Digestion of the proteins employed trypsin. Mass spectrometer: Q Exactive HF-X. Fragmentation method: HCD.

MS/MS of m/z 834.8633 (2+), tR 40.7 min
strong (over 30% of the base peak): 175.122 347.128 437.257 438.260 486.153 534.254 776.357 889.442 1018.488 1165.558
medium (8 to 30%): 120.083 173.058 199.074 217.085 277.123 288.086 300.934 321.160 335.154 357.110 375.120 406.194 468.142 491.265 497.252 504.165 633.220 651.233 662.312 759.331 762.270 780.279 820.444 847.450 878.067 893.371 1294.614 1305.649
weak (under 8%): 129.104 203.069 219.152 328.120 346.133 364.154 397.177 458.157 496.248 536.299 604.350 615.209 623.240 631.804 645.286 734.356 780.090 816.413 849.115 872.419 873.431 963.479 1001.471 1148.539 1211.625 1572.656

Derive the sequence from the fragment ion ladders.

The precursor's neutral mass is 1667.712 Da, given m/z 834.8633 and charge 2+.

y-ion series, C-terminus onward, starting at 19.018 (water plus a proton):
y1 175.122: +156.104 = R
y2 335.154: +160.032 = C(+57.02)
y3 406.194: +71.040 = A
y4 534.254: +128.060 = Q
y5 662.312: +128.058 = Q
y6 776.357: +114.045 = N
y7 889.442: +113.085 = L/I
y8 1018.488: +129.046 = E
y9 1165.558: +147.070 = F
y10 1294.614: +129.056 = E
From the last y ion to the intact peptide (MH+): 374.11 = residues left unassigned

Reading the b ions from the N-terminus, with a proton (1.007) as the start:
b2 173.058: +172.051 = maybe D + G; order not shown
b3 288.086: +115.028 = D
b4 375.120: +87.034 = S
b5 504.165: +129.045 = E
b6 651.233: +147.068 = F
b7 780.279: +129.046 = E
b8 893.371: +113.092 = L/I

These singly charged ions give only part of the sequence: [172.051]DSEFELNQQAC(cam)R. L stands for leucine or isoleucine, which have the same mass.

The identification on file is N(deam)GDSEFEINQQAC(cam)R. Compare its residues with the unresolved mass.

N(deam)G weighs 172.048, for the gap of 172.051.
Peptide mass: 1667.685 Da (calculated).

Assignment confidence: 0.99
What each peak is: 120.083 (immonium F), 173.058 (b2), 175.122 (y1), 199.074 (internal-SE-H2O), 203.069 (internal-DS), 217.085 (internal-SE), 277.123 (internal-EF), 288.086 (b3), 335.154 (y2), 357.110 (b4-H2O), 364.154 (internal-SEF), 375.120 (b4), 406.194 (y3), 486.153 (b5-H2O), 504.165 (b5), 534.254 (y4), 623.240 (a6), 633.220 (b6-H2O), 645.286 (y5-NH3), 651.233 (b6), 662.312 (y5), 759.331 (y6-NH3), 762.270 (b7-H2O), 776.357 (y6), 780.279 (b7), 872.419 (y7-NH3), 889.442 (y7), 893.371 (b8), 1018.488 (y8), 1148.539 (y9-NH3), 1165.558 (y9), 1294.614 (y10)